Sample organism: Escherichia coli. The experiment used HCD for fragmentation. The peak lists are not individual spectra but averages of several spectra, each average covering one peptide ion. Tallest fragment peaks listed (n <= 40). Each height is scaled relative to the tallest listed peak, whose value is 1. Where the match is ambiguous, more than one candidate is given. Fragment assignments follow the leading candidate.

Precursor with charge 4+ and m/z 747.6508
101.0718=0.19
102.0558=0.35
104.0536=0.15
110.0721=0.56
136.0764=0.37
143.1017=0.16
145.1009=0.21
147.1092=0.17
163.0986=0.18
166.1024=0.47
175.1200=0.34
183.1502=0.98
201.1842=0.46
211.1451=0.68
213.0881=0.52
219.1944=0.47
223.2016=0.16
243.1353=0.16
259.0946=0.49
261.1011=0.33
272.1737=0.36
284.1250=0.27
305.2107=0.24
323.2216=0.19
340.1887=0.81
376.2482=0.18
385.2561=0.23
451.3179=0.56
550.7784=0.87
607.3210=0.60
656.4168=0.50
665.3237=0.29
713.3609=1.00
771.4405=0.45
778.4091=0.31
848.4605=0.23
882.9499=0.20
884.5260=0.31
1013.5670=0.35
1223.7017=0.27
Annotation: 175.1200 y1 +R | 272.1737 y2 +P | 385.2561 y3 +L | 656.4168 y6 +GTL | 771.4405 y7 +D | 884.5260 y8 +I | 1013.5670 y9 +E | 1223.7017 y11 +PL | 376.2482 b1 +(itraq8)-A | 848.4605 b5 | 550.7784 b7²⁺ +HD | 607.3210 b8²⁺ +L | 713.3609 b10²⁺ +PD | 882.9499 b13²⁺ +PLE | 183.1502 internal LP-CO | 211.1451 internal LP | 213.0881 internal PD | 243.1353 internal LE | 340.1887 internal PLE | 101.0718 immonium Q | 102.0558 immonium E | 110.0721 immonium H | 305.2107 tag ion
Putative peptide: (itraq8)-AQC(cam)LAHDLPDPLEPLEIDGTLLPR (prob. 99%)
Chemical formula: C125[13C]7H215N34[15N]O41S; Theoretical neutral mass: 2986.5741 Da; Explained intensity: 66%; Bond coverage: 13 of 23; Source protein: Glycerol-3-phosphate acyltransferase (plsB, P0A7A7)